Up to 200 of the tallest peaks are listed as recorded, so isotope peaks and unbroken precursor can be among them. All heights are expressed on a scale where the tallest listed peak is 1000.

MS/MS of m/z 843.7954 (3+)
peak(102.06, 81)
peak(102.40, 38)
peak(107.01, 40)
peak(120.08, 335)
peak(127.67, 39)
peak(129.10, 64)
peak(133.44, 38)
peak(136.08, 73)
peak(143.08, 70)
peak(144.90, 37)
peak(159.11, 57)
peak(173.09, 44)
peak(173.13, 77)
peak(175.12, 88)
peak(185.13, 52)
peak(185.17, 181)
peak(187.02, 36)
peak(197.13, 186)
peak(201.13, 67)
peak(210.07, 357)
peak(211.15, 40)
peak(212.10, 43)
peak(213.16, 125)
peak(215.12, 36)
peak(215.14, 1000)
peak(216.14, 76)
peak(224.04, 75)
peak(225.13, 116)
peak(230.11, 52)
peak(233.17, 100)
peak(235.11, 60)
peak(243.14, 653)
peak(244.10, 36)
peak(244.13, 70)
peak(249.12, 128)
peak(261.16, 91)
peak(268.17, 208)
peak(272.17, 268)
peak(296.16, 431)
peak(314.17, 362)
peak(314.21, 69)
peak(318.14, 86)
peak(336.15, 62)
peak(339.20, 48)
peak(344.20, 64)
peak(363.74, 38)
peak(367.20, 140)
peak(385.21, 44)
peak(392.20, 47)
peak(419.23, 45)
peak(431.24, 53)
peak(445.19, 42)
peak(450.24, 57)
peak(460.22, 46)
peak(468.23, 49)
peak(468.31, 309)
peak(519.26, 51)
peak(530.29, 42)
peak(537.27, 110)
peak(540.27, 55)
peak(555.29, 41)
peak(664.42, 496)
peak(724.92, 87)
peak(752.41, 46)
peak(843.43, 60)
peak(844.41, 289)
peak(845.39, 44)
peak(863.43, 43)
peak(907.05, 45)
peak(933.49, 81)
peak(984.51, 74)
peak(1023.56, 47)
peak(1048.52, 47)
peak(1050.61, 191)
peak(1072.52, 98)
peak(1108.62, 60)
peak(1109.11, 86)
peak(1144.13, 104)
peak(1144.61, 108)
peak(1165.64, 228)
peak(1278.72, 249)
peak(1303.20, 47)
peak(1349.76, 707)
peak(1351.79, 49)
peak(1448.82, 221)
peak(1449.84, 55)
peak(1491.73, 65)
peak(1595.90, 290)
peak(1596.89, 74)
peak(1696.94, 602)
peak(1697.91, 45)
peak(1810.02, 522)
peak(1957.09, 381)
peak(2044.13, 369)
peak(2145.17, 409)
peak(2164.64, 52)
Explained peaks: 215.14: a2 | 1349.76: y13 | 243.14: b2 | 1696.94: y16 | 1810.02: y17 | 664.42: y6 | 296.16: b3-H2O | 2145.17: y20 | 1957.09: y18 | 2044.13: y19 | 314.17: b3 | 120.08: imm F | 1595.90: y15 | 272.17: y2 | 1278.72: y12 | 1165.64: y11 | 1448.82: y14 | 1050.61: y10 | 197.13: internal PV | 367.20: b4-H2O | 249.12: internal TF | 225.13: b2-H2O | 1144.13: y22++ | 233.17: internal FL-CO | 261.16: internal FL | 175.12: y1 | 724.92: y14++ | 933.49: b18++ | 102.06: a1 | 216.14: a2 M+1 | 1596.89: y15 M+1 | 143.08: internal AA | 235.11: internal SF | 185.13: internal LA | 173.09: internal AT | 385.21: b4
Plausible peptides:
1. ELAATSFLTFVALDSNGKPVPVPR: 99%
Elemental formula: C116H185N29O34
Backbone bonds with an ion: 16 of 23
From protein: Uncharacterized acyl-CoA thioester hydrolase YkhA (ykhA, P49851)
Observed mass: 2528.364 Da
Residues the ladder does not order: E1-L2, S15-K18, P19-V22

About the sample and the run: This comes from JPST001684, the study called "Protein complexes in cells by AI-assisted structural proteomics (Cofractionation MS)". Organism(s): Bacillus subtilis subsp. subtilis str. 168. Experimental condition: strain: 168. Protease for the digest: trypsin. Data were collected on Q Exactive.